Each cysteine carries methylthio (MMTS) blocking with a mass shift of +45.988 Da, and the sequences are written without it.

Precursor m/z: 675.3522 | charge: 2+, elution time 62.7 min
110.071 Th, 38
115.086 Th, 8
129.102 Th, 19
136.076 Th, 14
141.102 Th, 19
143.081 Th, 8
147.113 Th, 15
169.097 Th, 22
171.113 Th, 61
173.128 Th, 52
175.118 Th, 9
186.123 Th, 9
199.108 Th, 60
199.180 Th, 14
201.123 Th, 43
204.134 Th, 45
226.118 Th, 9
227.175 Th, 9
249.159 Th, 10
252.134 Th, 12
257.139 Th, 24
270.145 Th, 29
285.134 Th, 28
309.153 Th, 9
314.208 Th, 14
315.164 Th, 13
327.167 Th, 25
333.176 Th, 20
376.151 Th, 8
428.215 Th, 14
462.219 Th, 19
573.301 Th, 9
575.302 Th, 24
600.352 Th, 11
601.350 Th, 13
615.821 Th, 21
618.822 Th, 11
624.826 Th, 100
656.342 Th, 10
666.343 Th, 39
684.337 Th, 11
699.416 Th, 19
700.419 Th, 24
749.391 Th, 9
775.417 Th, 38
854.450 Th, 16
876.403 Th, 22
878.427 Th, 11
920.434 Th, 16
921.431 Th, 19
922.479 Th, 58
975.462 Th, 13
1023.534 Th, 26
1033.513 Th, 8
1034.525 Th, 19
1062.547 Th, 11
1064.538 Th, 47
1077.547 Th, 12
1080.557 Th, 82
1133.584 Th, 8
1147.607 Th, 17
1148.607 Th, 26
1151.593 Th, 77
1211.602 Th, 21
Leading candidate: TPAGTFVTLEEGK
Conf.: confident
PTMs: none; Chemical formula: C60H96N14O21; Precursor error: +1.8 ppm; Protein: Nicotinamide phosphoribosyltransferase (Nampt, Q80Z29); Protein positions: 435-447; Protein's organism: Rattus norvegicus; Measured neutral mass: 1348.690 Da
Marked peaks: {"129.102": "y(1)-H2O", "141.102": "int(PA-CO)", "147.113": "y(1)", "169.097": "int(PA)", "171.113": "a(2)", "173.128": "int(VT-CO)", "186.123": "y(2)-H2O", "199.108": "b(2)", "201.123": "int(VT)", "204.134": "y(2)", "226.118": "int(PAG)", "252.134": "b(3)-H2O", "270.145": "b(3)", "309.153": "b(4)-H2O", "314.208": "int(VTL)", "315.164": "y(3)-H2O", "327.167": "b(4)", "333.176": "y(3)", "428.215": "b(5)", "462.219": "y(4)", "573.301": "int(PAGTFV)", "575.302": "y(5)", "615.821": "y(12)-H2O 2+", "624.826": "y(12) 2+", "656.342": "b(7)-H2O", "666.343": "precursor-H2O 2+", "775.417": "y(7)", "922.479": "y(8)", "1023.534": "y(9)", "1062.547": "y(10)-H2O", "1080.557": "y(10)", "1133.584": "y(11)-H2O", "1151.593": "y(11)"}

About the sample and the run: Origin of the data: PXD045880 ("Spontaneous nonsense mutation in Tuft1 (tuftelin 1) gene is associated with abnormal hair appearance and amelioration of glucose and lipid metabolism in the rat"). The sample was taken from Rattus norvegicus. The digesting enzyme was trypsin. Run on Orbitrap Exploris 480, fragmented with HCD.